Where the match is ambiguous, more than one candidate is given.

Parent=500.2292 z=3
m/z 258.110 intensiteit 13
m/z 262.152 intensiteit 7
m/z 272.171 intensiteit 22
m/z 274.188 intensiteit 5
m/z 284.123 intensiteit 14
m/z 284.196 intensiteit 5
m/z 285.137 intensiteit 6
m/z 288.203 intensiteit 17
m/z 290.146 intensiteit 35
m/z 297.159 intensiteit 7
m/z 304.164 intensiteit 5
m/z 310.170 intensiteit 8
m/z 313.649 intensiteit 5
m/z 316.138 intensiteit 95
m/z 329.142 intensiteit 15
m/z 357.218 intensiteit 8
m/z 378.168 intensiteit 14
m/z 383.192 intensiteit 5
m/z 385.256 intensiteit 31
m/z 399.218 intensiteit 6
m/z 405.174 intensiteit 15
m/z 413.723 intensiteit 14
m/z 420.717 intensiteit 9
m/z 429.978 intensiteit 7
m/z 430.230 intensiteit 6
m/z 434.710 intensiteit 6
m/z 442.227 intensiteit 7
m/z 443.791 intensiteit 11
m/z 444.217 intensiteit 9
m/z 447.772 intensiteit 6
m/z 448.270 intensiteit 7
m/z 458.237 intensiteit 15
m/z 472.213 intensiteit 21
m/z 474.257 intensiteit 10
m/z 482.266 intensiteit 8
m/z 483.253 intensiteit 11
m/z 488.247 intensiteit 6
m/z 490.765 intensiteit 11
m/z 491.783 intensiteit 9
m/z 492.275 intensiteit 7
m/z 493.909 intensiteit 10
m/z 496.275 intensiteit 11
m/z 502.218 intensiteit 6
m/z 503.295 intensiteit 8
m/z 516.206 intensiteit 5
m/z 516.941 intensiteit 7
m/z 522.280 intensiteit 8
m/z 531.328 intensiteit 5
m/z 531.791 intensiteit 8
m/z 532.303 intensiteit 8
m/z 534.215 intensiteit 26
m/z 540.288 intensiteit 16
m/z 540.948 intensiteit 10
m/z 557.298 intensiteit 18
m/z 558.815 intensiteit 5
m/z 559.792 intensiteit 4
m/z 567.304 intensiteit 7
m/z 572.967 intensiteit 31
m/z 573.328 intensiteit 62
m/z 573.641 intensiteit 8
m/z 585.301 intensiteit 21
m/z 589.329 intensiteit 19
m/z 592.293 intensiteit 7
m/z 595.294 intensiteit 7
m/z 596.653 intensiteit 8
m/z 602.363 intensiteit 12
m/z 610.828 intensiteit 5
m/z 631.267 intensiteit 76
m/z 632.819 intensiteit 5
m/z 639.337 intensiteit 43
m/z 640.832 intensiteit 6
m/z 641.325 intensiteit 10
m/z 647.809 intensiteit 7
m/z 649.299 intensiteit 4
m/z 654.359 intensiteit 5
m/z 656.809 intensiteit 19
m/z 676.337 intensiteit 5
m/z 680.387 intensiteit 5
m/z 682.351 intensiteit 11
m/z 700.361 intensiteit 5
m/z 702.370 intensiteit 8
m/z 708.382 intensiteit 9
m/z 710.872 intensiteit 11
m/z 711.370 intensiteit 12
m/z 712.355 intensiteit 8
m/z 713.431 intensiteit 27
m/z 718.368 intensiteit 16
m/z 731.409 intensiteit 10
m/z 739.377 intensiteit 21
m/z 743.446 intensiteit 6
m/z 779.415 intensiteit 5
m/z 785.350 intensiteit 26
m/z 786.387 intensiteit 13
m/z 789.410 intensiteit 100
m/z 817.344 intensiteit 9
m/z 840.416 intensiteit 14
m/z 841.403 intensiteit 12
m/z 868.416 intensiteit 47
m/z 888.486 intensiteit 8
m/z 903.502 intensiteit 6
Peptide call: GEERIPGEPEDDR [firm]
Modified residues: none | Precursor error: -2.5 ppm | Bond coverage: 10 of 12 | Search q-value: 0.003 | Measured neutral mass: 1497.666 Da
Ions assigned: int(PGE) 284.123; y2 290.146; y5++ 316.138; y3 405.174; b8++ 434.710; a4 444.217; b4 472.213; y4-H2O 516.206; y4 534.215; b5 585.301; y10++ 592.293; y5 631.267; y11-H2O++ 647.809; a6 654.359; y11++ 656.809; b6 682.351; b7 739.377; y7 817.344; a8 840.416; b8 868.416
Likely co-fragmented peptide: KEEDYTEADRLK (3+, m/z 499.58): b4 502.218; y4 531.328; y5 602.363; y6 731.409

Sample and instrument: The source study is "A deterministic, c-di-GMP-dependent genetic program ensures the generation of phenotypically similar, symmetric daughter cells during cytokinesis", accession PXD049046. Sample from Myxococcus xanthus. The sample: material: cells; treatment: biotin 100 µM and cephalexin 35 µg/ml; time: 4 h; medium: 1% CTT liquid medium; extract: streptavidin enrichment of biotinylated proteins, on-bead tryptic digest. Peptides were generated by digestion with trypsin. Fragment spectra were generated by HCD and measured on Orbitrap Exploris 480.